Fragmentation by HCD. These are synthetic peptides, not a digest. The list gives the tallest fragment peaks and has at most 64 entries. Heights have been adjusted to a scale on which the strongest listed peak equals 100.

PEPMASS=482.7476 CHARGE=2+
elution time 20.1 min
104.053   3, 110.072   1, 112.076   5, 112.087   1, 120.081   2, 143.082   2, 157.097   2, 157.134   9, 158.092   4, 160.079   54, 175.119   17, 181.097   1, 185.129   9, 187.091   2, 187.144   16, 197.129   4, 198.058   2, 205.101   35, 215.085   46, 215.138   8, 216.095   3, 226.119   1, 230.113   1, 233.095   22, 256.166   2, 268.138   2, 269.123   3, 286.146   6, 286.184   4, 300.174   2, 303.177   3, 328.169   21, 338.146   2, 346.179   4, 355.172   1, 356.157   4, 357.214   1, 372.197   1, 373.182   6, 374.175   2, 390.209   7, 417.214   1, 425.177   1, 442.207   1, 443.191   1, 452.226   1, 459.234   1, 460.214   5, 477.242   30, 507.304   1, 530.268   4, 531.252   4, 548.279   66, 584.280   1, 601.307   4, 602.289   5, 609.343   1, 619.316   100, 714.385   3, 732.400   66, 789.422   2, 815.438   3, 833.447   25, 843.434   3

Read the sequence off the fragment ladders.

The precursor's neutral mass is 963.481 Da, given m/z 482.7476 and charge 2+.

y ions: C-terminus first, starting mass water plus a proton (19.018):
y1 175.119: +156.101 = R
y2 303.177: +128.058 = Q
y3 390.209: +87.032 = S
y4 477.242: +87.033 = S
y5 548.279: +71.037 = A
y6 619.316: +71.037 = A
y7 732.400: +113.084 = L/I
y8 833.447: +101.047 = T
End of the y ladder to MH+: 131.04 = M

The b series goes from the N-terminus, and its starting value is a proton (1.007):
b2 233.095: +232.088 = a gap that may be M + T (this step gives no order)
b3 346.179: +113.084 = L/I
b4 417.214: +71.035 = A

Sequence matched: MTLAASSQR (theoretical mass 963.481 Da). Note that the steps do not separate L from I.

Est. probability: 99%
Peak assignments:
immonium M	104.053
immonium R-NH3	112.087
int(AA)	143.082
int(LA-CO)	157.134
y1-NH3	158.092
y1	175.119
int(LA)	185.129
int(TL-CO)	187.144
int(TL-H2O)	197.129
a2	205.101
b2-H2O	215.085
int(TL)	215.138
int(AAS)	230.113
b2	233.095
int(LAA)	256.166
y2	303.177
b3-H2O	328.169
b3	346.179
int(TLAA)	357.214
y3-H2O	372.197
y3-NH3	373.182
y3	390.209
b4	417.214
y4-H2O	459.234
y4-NH3	460.214
y4	477.242
y5-H2O	530.268
y5-NH3	531.252
y5	548.279
y6-H2O	601.307
y6-NH3	602.289
y6	619.316
y7-H2O	714.385
y7	732.400
y8-H2O	815.438
y8	833.447